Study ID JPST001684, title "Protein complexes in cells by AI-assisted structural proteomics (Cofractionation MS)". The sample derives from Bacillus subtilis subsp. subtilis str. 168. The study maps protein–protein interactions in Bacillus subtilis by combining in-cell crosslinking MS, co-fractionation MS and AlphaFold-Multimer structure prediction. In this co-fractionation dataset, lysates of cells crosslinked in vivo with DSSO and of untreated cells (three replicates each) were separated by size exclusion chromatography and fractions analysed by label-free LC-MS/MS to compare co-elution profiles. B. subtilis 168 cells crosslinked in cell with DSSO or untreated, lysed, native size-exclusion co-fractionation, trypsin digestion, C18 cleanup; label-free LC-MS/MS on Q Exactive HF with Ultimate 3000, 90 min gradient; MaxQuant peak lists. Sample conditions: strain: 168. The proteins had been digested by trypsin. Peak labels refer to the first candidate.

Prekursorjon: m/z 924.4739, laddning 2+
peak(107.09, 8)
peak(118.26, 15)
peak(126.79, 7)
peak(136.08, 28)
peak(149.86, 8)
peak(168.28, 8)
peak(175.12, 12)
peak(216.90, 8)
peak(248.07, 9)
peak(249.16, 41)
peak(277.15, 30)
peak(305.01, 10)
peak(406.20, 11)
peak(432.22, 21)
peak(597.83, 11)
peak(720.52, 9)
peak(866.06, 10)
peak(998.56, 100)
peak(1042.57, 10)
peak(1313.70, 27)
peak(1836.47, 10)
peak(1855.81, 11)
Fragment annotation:
998.56 y8
249.16 a2
277.15 b2
136.08 Y immonium
1313.70 y11
432.22 y3
175.12 y1
406.20 b3
597.83 y10-H2O++
Peptide candidates:
- YLEETDVPLKLDQER 90%
Mods: none; Mass error: +1.1 ppm; Cleavages seen: 6 of 14; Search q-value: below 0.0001; Taxon: Bacillus subtilis